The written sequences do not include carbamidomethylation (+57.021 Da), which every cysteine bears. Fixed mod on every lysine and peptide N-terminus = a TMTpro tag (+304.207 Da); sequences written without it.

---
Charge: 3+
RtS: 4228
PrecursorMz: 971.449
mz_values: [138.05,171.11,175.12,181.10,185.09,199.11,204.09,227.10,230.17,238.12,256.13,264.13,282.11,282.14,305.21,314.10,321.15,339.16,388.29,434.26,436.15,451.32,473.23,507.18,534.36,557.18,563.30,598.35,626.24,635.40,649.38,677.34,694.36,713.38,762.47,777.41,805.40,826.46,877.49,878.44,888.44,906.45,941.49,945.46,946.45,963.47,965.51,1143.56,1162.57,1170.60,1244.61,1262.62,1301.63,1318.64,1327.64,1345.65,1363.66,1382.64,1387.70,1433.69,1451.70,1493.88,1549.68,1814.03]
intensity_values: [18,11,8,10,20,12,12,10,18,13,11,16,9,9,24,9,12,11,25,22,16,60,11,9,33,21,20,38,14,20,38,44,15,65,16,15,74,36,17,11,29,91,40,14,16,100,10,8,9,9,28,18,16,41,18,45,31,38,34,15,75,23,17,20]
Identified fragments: 451.32 [y(1) +K]; 598.35 [y(2) +M[+15.9949]]; 713.38 [y(3) +D]; 826.46 [y(4) +L]; 941.49 [y(5) +D]; 1170.60 [y(7) +TQ]; 1549.68 [y(10) +PS[+79.9663]D]; 434.26 [b(1) +E]; 563.30 [b(2) +E]; 677.34 [b(3) +N]; 805.40 [b(4) +Q]; 906.45 [b(5) +T]; 963.47 [b(6) +G]; 1262.62 [b(9) +PTT]; 1363.66 [b(10) +T]; 534.36 [y(2)-CH4SO]; 649.38 [y(3)-CH4SO]; 762.47 [y(4)-CH4SO]; 877.49 [y(5)-CH4SO]; 1451.70 [y(10)-H3PO4]; 888.44 [b(5)-H2O]; 945.46 [b(6)-H2O]; 946.45 [b(6)-NH3]; 1143.56 [b(8)-H2O]; 1244.61 [b(9)-H2O]; 1345.65 [b(10)-H2O]; 777.41 [a(4)]; 171.11 [internal PT-CO]; 181.10 [internal PT-H2O]; 199.11 [internal PT]; 238.12 [internal TGP-H2O]; 256.13 [internal TGP]; 305.21 [tag ion]
Plausible peptides: {"EENQTGPTTTPS[+79.9663]DTQDLDM[+15.9949]K": "90%", "EENQTGPTTTPSDT[+79.9663]QDLDM[+15.9949]K": "5%"}
Modified residues: phosphorylation on S12 and oxidation on M19
Molecular formula: C104[13C]14H193N26[15N]4O50PS
Bond coverage: 14 of 19
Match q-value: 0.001
From protein: Paralemmin-1 (Palm, Q920Q0)
Species: Rattus norvegicus
Stretches of unproven order: P7-T9, P11-D13, T14-Q15

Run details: Sampled organism(s): Rattus norvegicus. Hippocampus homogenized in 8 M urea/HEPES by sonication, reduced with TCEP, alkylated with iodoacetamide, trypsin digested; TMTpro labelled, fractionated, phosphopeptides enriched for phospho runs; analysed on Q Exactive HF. Recorded for this sample: material: hippocampus; time: aged (70 weeks old at start); extract: phosphopeptide enrichment; tmt mix: ethanol gavage and water gavage rats; fraction: 11. Proteolysis: trypsin. Instrument: Q Exactive HF.